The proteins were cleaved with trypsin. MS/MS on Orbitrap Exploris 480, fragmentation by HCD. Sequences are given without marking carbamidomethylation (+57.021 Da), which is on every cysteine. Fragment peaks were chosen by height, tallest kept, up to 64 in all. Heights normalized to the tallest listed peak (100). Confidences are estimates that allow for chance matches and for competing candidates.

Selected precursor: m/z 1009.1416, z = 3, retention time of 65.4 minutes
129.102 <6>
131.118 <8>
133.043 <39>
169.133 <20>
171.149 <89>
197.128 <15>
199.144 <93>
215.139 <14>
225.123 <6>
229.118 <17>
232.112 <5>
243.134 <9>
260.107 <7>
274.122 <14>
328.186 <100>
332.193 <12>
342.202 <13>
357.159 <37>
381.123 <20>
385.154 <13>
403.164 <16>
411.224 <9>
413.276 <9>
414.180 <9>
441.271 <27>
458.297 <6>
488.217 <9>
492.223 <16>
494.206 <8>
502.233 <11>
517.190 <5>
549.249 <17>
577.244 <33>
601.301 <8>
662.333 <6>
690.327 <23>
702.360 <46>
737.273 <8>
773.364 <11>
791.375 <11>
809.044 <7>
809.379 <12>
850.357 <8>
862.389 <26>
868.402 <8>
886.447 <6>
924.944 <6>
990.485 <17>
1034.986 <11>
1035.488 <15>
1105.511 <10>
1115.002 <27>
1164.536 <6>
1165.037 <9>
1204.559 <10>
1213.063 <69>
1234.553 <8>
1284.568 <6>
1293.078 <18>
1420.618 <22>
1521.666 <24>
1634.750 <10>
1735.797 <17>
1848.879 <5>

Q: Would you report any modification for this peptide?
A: No.

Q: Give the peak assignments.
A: 332.193 [y3] | 492.223 [y4] | 702.360 [y6] | 862.389 [y7] | 990.485 [y8] | 1105.511 [y9] | 1234.553 [y10] | 1420.618 [y12] | 1521.666 [y13] | 1634.750 [y14] | 1735.797 [y15] | 868.402 [y15(2+)] | 1848.879 [y16] | 924.944 [y16(2+)] | 1034.986 [y18(2+)] | 1115.002 [y19(2+)] | 1164.536 [y20(2+)] | 1213.063 [y21(2+)] | 1293.078 [y22(2+)] | 199.144 [b2] | 328.186 [b3] | 441.271 [b4] | 601.301 [b5] | 129.102 [y1-H2O] | 1204.559 [y21-NH3(2+)] | 1284.568 [y22-NH3(2+)] | 171.149 [a2] | 413.276 [a4] | 169.133 [internal PV-CO] | 197.128 [internal PV] | 215.139 [internal IT] | 225.123 [internal EL-H2O] | 229.118 [internal VE] | 232.112 [internal VC-CO] | 243.134 [internal EL] | 260.107 [internal VC] | 274.122 [internal LC] | 342.202 [internal VEL] | 357.159 [internal CPV] | 381.123 [internal CGY] | 385.154 [internal ELC-H2O] | 403.164 [internal ELC] | 414.180 [internal PVCG] | 494.206 [internal CGYI] | 502.233 [internal VELC] | 517.190 [internal CPVC] | 577.244 [internal PVCGY] | 690.327 [internal PVCGYI] | 133.043 [imm(C(cam))] | 1035.488 [y18(2+) 13C] | 1165.037 [y20(2+) 13C]

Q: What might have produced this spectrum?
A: VVELCPVCGYITLTGEEDKCPLCNAK (99%)

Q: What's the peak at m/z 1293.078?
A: The peak at m/z 1293.078 belongs to y22(2+), i.e. the last 22 residues (CPVCGYITLTGEEDKCPLCNAK), charge 2+.